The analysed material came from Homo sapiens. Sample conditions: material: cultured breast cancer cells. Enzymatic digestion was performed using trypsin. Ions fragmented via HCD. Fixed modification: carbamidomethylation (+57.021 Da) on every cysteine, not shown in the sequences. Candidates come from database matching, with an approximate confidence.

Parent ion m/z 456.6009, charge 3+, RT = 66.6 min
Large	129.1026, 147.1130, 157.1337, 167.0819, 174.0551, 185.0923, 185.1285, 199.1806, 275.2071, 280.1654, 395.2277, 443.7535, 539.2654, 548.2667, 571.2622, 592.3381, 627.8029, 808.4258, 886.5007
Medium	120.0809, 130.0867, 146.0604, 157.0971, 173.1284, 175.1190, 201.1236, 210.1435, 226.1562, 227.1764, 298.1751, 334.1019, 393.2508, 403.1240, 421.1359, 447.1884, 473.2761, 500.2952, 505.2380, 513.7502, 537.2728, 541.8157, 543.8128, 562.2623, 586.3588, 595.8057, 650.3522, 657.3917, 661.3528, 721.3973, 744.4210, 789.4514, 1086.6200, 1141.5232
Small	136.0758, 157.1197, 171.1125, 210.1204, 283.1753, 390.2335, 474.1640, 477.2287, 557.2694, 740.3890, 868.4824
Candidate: ALPSIPKLANSEK [firm]
PTMs: none; Molecular formula: C61H106N16O19; Precursor mass error: -0.8 ppm; Explained intensity: 57%; Cleavages seen: 9 of 12; Source protein: Focal adhesion kinase 1 (PTK2, Q05397); Protein's organism: Homo sapiens; Precursor neutral mass: 1366.781 Da; Residues the ladder does not order: A1-L2, N10-E12
Assignments:
- y1-H2O, 129.1026
- y1-NH3, 130.0867
- y1, 147.1130
- internal PS-CO, 157.0971
- a2, 157.1337
- internal PS-H2O, 167.0819
- internal SI-CO, 173.1284
- internal PS, 185.0923
- b2, 185.1285
- internal SI, 201.1236
- internal PK, 226.1562
- internal LPS-H2O, 280.1654
- internal LPS, 298.1751
- y7++, 395.2277
- y8++, 443.7535
- y4, 477.2287
- y9++, 500.2952
- y10++, 543.8128
- y5, 548.2667
- y11++, 592.3381
- y6, 661.3528
- y7, 789.4514
- y8-H2O, 868.4824
- y8, 886.5007
- y10, 1086.6200